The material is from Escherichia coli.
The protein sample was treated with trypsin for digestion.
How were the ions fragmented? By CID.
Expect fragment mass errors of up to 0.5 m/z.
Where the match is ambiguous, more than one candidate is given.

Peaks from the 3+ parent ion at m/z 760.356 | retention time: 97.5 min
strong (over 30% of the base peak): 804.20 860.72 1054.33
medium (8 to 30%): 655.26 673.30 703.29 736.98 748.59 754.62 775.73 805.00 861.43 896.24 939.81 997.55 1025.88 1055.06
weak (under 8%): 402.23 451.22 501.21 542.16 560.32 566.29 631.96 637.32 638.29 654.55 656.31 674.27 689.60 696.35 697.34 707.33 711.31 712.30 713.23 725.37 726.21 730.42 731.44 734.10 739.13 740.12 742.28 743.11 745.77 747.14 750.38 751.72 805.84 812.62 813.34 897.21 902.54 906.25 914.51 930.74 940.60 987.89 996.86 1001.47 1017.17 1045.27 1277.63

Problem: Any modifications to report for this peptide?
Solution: None to report.

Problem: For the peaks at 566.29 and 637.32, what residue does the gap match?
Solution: Gap: 71.03 | Match: alanine (A) | Residue mass: 71.04

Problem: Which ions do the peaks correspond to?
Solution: 451.22 = y3+, 566.29 = y4+, 637.32 = y5+, 750.38 = y6+, 775.73 = y13++, 804.20 = y14++, 860.72 = y15++, 896.24 = y16++, 939.81 = y17++, 1025.88 = y19++, 1054.33 = y20++, 703.29 = y20+++, 736.98 = y21+++, 402.23 = b5+, 560.32 = b7+, 673.30 = b8+, 730.42 = b9+, 902.54 = b11+, 655.26 = b8-H2O+, 754.62 = prec-H2O+++, 638.29 = y5+ isotope, 656.31 = b8-H2O+ isotope, 674.27 = b8+ isotope, 731.44 = b9+ isotope

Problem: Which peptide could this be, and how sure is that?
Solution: {"ATGGDSALGGDDFDHLLADYIR": "99%"}

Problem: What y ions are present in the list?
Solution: y3, y4, y5, y6, y13, y14, y15, y16, y17, y19, y20 and y21.